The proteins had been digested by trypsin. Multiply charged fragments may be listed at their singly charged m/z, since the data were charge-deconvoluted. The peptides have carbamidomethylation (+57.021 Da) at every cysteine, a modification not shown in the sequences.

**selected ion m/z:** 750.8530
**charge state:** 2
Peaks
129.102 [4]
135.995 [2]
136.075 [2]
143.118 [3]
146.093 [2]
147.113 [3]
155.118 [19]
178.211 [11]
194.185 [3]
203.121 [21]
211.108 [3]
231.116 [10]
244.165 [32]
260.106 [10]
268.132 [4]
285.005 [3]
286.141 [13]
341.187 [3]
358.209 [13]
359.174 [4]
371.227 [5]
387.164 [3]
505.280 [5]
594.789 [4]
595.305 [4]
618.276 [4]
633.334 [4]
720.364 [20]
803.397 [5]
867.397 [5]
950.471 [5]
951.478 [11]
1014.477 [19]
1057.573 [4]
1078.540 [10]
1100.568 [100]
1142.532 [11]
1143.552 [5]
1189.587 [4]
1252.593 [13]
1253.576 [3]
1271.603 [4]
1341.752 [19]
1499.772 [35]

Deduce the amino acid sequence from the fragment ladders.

For precursor m/z 750.8530 and charge 2+: neutral mass 1499.691 Da.

With water plus a proton (19.018) as the starting point, the y ladder from the C-terminus reads:
y1 147.113: +128.095 = K
y2 244.165: +97.052 = P
y3 358.209: +114.044 = N
y4 505.280: +147.071 = F
y5 633.334: +128.054 = Q
y6 720.364: +87.030 = S
y7 867.397: +147.033 = M(+15.99)
y8 1014.477: +147.080 = F
y9 1142.532: +128.055 = Q
Final y -> MH+: 358.17 = unidentified residues

The b series goes from the N-terminus, and its starting value is a proton (1.007):
b2 231.116: +230.109 = a gap consistent with E + T, or M + V
b3 359.174: +128.058 = Q

These singly charged ions give only part of the sequence: [230.109]QQFM(ox)SQFNPK.

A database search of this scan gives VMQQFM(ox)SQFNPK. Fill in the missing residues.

The gap of 230.109 is VM, calculated 230.109.
Whole peptide: calculated 1499.690 Da, measured 1499.691.

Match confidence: high
Fragment matches: 244.165: y2, 203.121: a2, 720.364: y6, 1014.477: y8, 1252.593: y10-H2O, 358.209: y3, 1142.532: y9, 231.116: b2, 867.397: y7, 950.471: y8-CH4SO, 505.280: y4, 359.174: b3, 129.102: y1-H2O, 633.334: y5, 341.187: y3-NH3, 1253.576: y10-NH3, 147.113: y1